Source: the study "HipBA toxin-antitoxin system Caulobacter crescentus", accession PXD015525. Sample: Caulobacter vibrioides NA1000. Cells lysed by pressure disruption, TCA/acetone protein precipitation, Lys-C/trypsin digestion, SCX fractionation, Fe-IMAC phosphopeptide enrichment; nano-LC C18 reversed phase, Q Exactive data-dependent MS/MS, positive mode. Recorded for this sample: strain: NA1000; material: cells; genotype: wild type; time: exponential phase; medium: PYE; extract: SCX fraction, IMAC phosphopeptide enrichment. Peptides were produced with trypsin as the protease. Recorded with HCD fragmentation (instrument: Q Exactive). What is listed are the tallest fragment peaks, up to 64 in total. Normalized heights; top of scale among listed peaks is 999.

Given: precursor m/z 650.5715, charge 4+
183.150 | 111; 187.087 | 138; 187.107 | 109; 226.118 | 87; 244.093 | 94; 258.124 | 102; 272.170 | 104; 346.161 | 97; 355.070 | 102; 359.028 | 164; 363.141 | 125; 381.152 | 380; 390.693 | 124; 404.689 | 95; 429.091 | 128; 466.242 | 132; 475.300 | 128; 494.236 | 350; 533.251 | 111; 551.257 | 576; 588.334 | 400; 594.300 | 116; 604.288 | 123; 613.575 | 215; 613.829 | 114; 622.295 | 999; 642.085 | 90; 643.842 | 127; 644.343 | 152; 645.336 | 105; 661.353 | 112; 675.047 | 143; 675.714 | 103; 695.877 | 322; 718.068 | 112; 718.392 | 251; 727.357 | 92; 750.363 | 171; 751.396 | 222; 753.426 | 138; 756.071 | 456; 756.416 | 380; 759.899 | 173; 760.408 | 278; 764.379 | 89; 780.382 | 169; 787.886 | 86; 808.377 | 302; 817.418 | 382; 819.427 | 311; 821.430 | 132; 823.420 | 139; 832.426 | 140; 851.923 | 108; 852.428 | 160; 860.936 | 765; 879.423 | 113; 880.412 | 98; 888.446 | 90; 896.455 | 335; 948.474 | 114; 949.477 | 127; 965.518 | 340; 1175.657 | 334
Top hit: (fo)-HSQIGAWASDQSQPLPDRHALEK
P(correct): 80%
Alternative assignments: none of these [20%]
Interpreted peaks: 226.12 int QP, 244.09 int DQ, 258.12 int AW, 363.14 b3-H2O, 381.15 b3, 404.69 b7²⁺, 466.24 a4, 494.24 b4, 533.25 b5-H2O, 551.26 b5, 588.33 y10²⁺, 594.30 a6, 604.29 b6-H2O, 622.30 b6, 643.84 y11-NH3²⁺, 644.34 y11-NH3²⁺+i, 695.88 y12²⁺, 751.40 y13-NH3²⁺, 759.90 y13²⁺, 760.41 y13²⁺+i, 780.38 a7, 808.38 b7, 817.42 y14²⁺, 851.92 y15-H2O²⁺, 852.43 y15-NH3²⁺, 860.94 y15²⁺, 896.46 y16²⁺, 965.52 y8, 1175.66 y10